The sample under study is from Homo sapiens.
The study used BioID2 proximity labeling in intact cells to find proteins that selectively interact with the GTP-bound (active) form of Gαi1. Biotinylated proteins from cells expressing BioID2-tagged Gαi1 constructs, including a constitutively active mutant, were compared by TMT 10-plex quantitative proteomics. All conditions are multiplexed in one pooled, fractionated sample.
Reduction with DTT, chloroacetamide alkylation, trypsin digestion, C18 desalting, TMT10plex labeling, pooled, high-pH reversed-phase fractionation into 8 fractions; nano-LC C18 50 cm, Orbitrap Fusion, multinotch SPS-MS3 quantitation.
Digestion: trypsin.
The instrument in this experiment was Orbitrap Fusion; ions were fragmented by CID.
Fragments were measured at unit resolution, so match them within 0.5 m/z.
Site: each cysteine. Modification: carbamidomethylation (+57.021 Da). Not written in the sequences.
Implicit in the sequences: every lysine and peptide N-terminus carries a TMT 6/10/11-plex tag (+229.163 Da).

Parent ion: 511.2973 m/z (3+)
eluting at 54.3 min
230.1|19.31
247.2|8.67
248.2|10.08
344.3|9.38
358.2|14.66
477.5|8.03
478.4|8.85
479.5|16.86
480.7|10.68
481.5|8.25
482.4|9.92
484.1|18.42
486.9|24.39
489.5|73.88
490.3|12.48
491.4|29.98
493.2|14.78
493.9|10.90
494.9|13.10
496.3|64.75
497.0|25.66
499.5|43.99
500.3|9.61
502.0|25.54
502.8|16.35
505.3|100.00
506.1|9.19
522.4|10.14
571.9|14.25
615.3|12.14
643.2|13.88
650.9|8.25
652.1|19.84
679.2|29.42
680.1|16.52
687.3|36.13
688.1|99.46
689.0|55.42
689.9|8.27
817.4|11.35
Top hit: GAKPCAVSAGR
ID confidence: almost certain
PTMs: only the fixed ones
Formula: C59[13C]8H116N18[15N]2O18S
Monoisotopic mass: 1530.8706 Da
Precursor mass error: -0.4 ppm
Intensity explained: 32%
Bond coverage: 7 of 10
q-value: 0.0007
Protein's organism: Homo sapiens
Observed mass: 1530.870 Da
Order not shown by the fragments: G1-A2, P4-C5, G10-R11
Explained peaks:
- 505.3: prec-H2O+++
- 489.5: y5+
- 687.3: a3+
- 486.9: b5++
- 358.2: b2+
- 571.9: b7++
- 615.3: b8++
- 817.4: y8+
- 522.4: b6++
- 650.9: b9++